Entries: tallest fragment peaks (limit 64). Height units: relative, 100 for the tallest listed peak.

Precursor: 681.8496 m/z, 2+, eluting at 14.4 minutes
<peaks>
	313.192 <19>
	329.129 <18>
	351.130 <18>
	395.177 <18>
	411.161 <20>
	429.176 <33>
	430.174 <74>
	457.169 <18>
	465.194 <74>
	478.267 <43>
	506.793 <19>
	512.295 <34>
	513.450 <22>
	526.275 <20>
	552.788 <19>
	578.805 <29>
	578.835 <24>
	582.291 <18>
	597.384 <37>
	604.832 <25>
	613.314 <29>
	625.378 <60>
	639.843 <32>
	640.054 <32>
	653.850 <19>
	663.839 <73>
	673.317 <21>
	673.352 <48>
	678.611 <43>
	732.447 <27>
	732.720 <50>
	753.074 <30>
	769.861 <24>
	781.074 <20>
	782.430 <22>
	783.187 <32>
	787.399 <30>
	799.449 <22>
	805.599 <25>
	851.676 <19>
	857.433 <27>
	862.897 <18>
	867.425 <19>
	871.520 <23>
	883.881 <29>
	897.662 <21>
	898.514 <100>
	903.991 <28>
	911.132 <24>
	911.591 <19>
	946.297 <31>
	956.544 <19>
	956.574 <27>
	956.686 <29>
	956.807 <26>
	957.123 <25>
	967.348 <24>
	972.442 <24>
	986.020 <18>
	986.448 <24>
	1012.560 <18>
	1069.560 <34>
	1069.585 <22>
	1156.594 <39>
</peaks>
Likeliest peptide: RAIGGGLSSVGGGSST [0.99]
Mods: none | Chemical formula: C54H95N19O22 | Calculated monoisotopic mass: 1361.6899 Da | Mass error: -3.9 ppm | Intensity explained: 30% | Bond coverage: 8 of 15 | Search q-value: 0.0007 | Observed mass: 1361.685 Da | Residues whose order the peaks leave open: R1-G6, S15-T16
Fragment ions: y6 (465.194) | b11 2+ (478.267) | b6 (512.295) | b14 2+ (578.805) | a7 (597.384) | b15-H2O 2+ (613.314) | b7 (625.378) | parent-NH3 2+ (673.352) | b9-NH3 (782.430) | b9 (799.449) | b10 (898.514) | b12 (1012.560) | b13 (1069.585) | b14 (1156.594)

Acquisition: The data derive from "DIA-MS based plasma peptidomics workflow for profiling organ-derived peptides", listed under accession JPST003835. Source species: Mus musculus. Sample conditions: material: plasma; extract: endogenous peptide extract. The peptides went into the measurement without being digested by a protease. Instrument = timsTOF HT.